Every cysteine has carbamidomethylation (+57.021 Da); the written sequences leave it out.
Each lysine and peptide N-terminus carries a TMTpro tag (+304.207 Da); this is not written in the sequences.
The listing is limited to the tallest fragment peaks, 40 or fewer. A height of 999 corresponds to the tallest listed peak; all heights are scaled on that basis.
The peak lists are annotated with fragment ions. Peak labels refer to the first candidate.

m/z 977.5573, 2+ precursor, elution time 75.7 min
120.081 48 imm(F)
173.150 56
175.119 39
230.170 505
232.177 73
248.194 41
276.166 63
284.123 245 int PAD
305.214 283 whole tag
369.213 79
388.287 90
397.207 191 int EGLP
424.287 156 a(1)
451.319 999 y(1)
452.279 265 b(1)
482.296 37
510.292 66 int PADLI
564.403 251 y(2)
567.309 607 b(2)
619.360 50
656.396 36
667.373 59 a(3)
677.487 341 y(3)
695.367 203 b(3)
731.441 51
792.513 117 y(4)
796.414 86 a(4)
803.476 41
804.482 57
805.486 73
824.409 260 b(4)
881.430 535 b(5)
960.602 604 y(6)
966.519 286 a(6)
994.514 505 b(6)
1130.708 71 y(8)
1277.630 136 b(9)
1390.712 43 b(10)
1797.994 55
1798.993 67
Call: FDQEGLPADLIK - 99%
Modifications: only the fixed ones
Elemental formula: C77[13C]14H146N16[15N]4O26
Calculated mass: 1953.1068 Da
Backbone bonds with an ion: 10 of 11
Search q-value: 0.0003
Precursor neutral mass: 1953.100 Da
Order not shown by the fragments: P7-A8

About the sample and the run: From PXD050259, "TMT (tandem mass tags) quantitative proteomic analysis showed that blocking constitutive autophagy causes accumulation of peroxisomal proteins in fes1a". The origin of the sample is Arabidopsis thaliana. Digestion enzyme: trypsin. Instrument: Q Exactive HF (fragmentation by HCD).